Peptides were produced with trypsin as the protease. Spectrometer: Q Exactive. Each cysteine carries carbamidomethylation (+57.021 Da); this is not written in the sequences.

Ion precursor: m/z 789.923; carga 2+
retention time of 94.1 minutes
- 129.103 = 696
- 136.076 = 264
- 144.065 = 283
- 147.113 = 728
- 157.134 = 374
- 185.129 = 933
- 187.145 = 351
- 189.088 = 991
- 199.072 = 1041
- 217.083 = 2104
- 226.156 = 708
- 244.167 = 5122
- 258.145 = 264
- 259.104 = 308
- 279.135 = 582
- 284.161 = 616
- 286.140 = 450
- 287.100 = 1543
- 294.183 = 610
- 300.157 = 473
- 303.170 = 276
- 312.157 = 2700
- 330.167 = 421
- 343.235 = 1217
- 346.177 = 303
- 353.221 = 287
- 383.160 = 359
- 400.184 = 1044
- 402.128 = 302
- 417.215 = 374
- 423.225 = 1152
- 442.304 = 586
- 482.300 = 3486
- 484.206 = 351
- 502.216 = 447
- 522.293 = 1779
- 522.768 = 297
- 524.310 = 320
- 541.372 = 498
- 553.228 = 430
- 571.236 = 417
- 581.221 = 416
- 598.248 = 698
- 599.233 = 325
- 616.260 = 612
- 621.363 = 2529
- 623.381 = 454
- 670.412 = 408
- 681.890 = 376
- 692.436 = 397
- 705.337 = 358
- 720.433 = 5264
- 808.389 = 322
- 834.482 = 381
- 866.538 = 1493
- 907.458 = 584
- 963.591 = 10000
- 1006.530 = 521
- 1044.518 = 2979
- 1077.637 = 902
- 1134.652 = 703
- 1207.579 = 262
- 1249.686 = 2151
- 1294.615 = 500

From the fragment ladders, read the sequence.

Precursor m/z 789.923, charge 2+, neutral mass 1577.831 Da.

Take water plus a proton (19.018) as the start and read the y series from the C-terminus:
y1 147.113: +128.095 = K
y2 244.167: +97.054 = P
y3 343.235: +99.068 = V
y4 442.304: +99.069 = V
y5 541.372: +99.068 = V
y6 670.412: +129.040 = E
y8 866.538: +196.126 = a mass that would fit P + V
y9 963.591: +97.053 = P
y10 1077.637: +114.046 = N
y11 1134.652: +57.015 = G
y12 1249.686: +115.034 = tentatively D
From the final y ion to the full peptide (MH+): 329.15 = a gap, not read here

b-ion ladder, read starting at the N-terminus, from a single proton (1.007):
b2 217.083: +216.076 = a mass that would fit D + T, or E + S
b3 330.167: +113.084 = L/I
b5 502.216: +172.049 = a mass that would fit D + G
b6 616.260: +114.044 = N

From these steps alone: [gap 216.076]L[gap 115.034]GNP[gap 196.126]EVVVPK. Mass does not tell L from I, so L stands for either.

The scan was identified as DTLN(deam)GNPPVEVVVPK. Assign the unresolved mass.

- DT: calculated 216.075, observed 216.076
- N(deam): calculated 115.027, observed 115.034
- PV: calculated 196.121, observed 196.126
Calculated mass 1577.830 Da; observed 1577.831 Da.

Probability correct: 0.99
Matched peaks:
129.103	y1-H2O
147.113	y1
189.088	a2
199.072	b2-H2O
217.083	b2
226.156	y2-H2O
244.167	y2
286.140	LN(deam)G internal
287.100	N(deam)GN internal
294.183	PPV internal
312.157	b3-H2O
330.167	b3
343.235	y3
400.184	LN(deam)GN internal
423.225	PPVE internal
442.304	y4
482.300	y9++
484.206	b5-H2O
502.216	b5
522.293	PPVEV internal
524.310	PVEVV internal
541.372	y5
598.248	b6-H2O
599.233	b6-NH3
616.260	b6
621.363	PPVEVV internal
623.381	PVEVVV internal
670.412	y6
681.890	y13++
866.538	y8
963.591	y9
1077.637	y10
1134.652	y11
1249.686	y12